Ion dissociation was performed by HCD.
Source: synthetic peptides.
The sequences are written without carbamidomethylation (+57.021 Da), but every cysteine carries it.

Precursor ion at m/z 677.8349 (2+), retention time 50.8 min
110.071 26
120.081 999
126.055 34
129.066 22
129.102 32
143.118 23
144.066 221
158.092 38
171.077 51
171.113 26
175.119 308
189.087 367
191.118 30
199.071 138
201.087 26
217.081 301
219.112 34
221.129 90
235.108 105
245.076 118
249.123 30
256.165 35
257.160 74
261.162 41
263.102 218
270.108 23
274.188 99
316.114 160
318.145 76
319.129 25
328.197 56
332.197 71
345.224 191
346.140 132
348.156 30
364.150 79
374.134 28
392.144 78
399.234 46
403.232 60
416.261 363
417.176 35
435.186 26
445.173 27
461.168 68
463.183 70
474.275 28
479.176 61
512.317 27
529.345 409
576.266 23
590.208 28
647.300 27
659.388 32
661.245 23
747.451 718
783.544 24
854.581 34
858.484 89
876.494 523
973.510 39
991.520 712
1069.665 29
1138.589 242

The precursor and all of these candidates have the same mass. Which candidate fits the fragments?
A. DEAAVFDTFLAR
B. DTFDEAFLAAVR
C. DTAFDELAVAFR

The answer is B, DTFDEAFLAAVR.

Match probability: 99%
Marked peaks:
imm F: 120.081
internal AV-CO: 143.118
y1-NH3: 158.092
internal AV: 171.113
y1: 175.119
a2: 189.087
internal AF-CO: 191.118
b2-H2O: 199.071
internal EA: 201.087
b2: 217.081
internal AF: 219.112
internal TF-CO: 221.129
internal FD-CO: 235.108
internal DE: 245.076
internal TF: 249.123
internal LAA: 256.165
y2-NH3: 257.160
internal FL: 261.162
internal FD: 263.102
y2: 274.188
internal DEA: 316.114
y3-NH3: 328.197
internal AFL: 332.197
y3: 345.224
b3-H2O: 346.140
internal EAF: 348.156
b3: 364.150
internal FDE-H2O: 374.134
internal FDE: 392.144
y4-NH3: 399.234
internal AFLA: 403.232
y4: 416.261
b4-H2O: 461.168
internal FDEA: 463.183
b4: 479.176
y5-NH3: 512.317
y5: 529.345
b5-H2O: 590.208
y6-NH3: 659.388
b6-H2O: 661.245
y7: 747.451
y8-H2O: 858.484
y8: 876.494
y9-H2O: 973.510
y9: 991.520
y10: 1138.589